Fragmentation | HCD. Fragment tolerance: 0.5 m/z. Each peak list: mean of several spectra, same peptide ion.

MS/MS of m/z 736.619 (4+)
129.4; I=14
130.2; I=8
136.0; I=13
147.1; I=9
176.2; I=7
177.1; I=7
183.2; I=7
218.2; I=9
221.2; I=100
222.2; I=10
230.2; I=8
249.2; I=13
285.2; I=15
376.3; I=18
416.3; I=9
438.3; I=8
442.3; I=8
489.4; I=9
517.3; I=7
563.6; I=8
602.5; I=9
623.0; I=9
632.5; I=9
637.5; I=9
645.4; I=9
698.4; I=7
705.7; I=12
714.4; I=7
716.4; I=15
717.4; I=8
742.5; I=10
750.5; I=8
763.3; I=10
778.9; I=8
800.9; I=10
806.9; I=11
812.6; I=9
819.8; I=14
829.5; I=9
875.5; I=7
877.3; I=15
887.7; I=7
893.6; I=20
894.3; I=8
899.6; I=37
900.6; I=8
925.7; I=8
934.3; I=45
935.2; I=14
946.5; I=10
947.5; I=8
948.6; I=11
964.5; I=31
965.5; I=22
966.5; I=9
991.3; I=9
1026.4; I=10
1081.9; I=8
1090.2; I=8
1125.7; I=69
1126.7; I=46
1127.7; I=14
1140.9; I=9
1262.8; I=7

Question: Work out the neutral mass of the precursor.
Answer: 2942.447 Da, from (m/z − 1.00728) × 4.

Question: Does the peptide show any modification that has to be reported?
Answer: No, none.

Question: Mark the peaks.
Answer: y1 (147.1) | y2 (218.2) | a2 (221.2) | b2 (249.2) | y4 (376.3) | y5 (489.4) | y11(2+) (563.6) | y6 (602.5) | y7-NH3 (698.4) | y13(2+) (705.7) | y14(2+) (763.3) | y8 (812.6) | y15(2+) (819.8) | b7-H2O (875.5) | y16(2+) (877.3) | y9 (899.6) | y9 iso1 (900.6) | y17(2+) (934.3) | b8-H2O (946.5) | b8 (964.5) | b8 iso1 (965.5) | y19(2+) (1026.4) | y20(2+) (1090.2) | y11 (1125.7) | y11 iso1 (1126.7) | y21(2+) (1140.9) | y12 (1262.8)

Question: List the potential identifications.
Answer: TFYDHTQAINDLDFHPESPILISAAK (prob. 99%)

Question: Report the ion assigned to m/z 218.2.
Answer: At m/z 218.2 the ion is y2, which denotes the last 2 residues (AK), charge 1+.

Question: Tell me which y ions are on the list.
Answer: y1, y2, y4, y5, y6, y8, y9, y11, y12, y13, y14, y15, y16, y17, y19, y20 and y21.

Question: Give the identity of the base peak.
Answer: The peak at m/z 221.2 is the ion a2, which here means the first 2 residues (TF), charge 1+, minus CO.